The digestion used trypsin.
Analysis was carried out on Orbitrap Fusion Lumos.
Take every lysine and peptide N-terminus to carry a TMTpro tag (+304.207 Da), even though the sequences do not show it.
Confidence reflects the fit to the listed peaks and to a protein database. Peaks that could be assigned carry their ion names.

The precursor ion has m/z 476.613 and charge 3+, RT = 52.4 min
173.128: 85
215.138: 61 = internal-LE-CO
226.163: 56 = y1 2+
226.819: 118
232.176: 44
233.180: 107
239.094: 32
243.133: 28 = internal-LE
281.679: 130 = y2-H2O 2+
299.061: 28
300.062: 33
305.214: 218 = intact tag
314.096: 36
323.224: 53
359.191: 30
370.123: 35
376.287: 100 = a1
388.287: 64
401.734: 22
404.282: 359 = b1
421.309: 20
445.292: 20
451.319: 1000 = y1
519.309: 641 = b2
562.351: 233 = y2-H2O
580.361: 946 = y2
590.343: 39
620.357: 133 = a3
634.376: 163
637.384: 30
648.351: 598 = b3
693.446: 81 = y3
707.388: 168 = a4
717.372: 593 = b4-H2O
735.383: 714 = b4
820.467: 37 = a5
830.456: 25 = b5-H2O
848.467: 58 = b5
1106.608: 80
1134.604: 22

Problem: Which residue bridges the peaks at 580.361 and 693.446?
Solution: A gap of 113.085 fits leucine or isoleucine (L/I), residue mass 113.084.

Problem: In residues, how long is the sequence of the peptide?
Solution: 7 residues in total.

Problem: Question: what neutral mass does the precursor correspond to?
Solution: Result 1426.817 Da; calc: (m/z − 1.00728) × 3.

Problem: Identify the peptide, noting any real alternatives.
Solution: VDESLEK
Certainty: very strong

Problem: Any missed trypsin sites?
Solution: The peptide contains none.